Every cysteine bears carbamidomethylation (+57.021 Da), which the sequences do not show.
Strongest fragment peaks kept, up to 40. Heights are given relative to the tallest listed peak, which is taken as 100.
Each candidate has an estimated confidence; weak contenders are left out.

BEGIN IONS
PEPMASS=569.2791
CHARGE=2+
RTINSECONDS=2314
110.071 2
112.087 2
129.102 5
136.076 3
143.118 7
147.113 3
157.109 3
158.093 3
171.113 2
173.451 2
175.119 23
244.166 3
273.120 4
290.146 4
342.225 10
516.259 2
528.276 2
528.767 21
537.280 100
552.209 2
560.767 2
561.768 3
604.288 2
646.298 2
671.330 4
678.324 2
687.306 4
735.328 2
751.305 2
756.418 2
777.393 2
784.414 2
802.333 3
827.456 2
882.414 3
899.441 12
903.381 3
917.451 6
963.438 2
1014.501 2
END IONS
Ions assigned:
  175.119 y1+
  290.146 y2+
  678.324 y6+
  777.393 y7+
  604.288 b6+
  735.328 b7+
  963.438 b9+
  157.109 y1-H2O+
  158.093 y1-NH3+
  273.120 y2-NH3+
  516.259 y4-H2O+
  917.451 y9-CH4SO+
  671.330 b7-CH4SO+
  784.414 b8-CH4SO+
  899.441 b9-CH4SO+
  537.280 parent-CH4SO++
  560.767 parent-NH3++
  112.087 imm. R-NH3
Top hit: RGM[+15.9949]VSGMIDR 0.99
Modifications: oxidation on M3 | Molecular formula: C44H80N16O15S2 | Monoisotopic mass: 1136.5430 Da

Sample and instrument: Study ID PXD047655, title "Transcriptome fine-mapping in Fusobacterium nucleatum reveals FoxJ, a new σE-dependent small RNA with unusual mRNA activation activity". The origin of the sample is Fusobacterium nucleatum subsp. nucleatum ATCC 23726. Conditions of this sample: strain: ATCC 23726; material: cells; genome: NZ_CP028109.1. Peptides were produced with trypsin as the protease. Spectra were recorded on Orbitrap Fusion using HCD fragmentation.